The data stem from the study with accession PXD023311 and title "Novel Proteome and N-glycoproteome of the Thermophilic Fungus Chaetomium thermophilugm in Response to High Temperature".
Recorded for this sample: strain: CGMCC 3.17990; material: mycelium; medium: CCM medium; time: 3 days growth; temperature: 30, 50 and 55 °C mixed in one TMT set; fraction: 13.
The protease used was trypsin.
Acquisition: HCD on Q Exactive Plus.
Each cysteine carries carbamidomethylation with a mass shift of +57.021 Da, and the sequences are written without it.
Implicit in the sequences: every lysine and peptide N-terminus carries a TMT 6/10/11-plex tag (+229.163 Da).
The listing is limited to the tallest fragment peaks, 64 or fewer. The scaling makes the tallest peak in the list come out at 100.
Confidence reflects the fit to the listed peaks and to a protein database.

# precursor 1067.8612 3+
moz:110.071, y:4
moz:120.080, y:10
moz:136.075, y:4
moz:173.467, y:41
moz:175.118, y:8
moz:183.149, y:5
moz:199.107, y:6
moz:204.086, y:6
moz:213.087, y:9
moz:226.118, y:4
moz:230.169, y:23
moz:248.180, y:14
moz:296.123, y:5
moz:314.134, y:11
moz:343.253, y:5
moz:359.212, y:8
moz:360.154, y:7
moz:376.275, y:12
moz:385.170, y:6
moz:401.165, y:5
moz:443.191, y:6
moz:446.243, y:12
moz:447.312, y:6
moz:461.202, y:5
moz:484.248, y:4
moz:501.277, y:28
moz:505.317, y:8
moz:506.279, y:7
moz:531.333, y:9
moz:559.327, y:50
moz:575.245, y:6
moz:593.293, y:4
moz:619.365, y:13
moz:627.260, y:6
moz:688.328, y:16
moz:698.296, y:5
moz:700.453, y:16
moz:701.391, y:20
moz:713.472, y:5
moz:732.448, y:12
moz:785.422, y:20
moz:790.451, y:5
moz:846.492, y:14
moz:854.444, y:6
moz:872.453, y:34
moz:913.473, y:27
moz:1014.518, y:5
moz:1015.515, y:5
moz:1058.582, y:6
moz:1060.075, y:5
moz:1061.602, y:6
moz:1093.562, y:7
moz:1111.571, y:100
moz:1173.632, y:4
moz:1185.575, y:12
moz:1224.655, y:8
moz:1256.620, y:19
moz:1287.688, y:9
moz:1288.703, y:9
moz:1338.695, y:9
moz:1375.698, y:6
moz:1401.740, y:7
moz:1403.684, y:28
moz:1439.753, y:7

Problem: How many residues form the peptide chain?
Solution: 27 amino acid residues.

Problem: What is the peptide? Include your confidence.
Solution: {"ESIPESPTDAFPDFTNLPTPDSLPQTR": "firm"}

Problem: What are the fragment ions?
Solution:
imm(F) 120.08
y1 175.12
PT internal 199.11
PD internal 213.09
PQ internal 226.12
tag ion 230.17
PES-H2O internal 296.12
PES internal 314.13
b1 359.21
FPD internal 360.15
PTDA internal 385.17
SPTD internal 401.17
b2 446.24
PDFT internal 461.20
y4-NH3 484.25
y4 501.28
a3 531.33
b3 559.33
PDFTN internal 575.25
PESPTD internal 627.26
PDFTNL internal 688.33
y6 701.39
b5 785.42
b6-H2O 854.44
b6 872.45
y8 913.47
y9 1014.52
y9 isotope 1015.52
y10-H2O 1093.56
y10 1111.57
b9 1185.58
y11 1224.66
b10 1256.62
y12 1338.70
a11 1375.70
b11 1403.68
y13 1439.75
Probable second peptide in the scan: EFLINPETGLGLDEK, 2+, precursor 1067.09. Ions: y1 376.28, y2 505.32, b2 506.28, b3 619.37, b4 732.45, y5 790.45, b5 846.49, y8 1061.60, b8 1173.63, y10 1287.69, y11 1401.74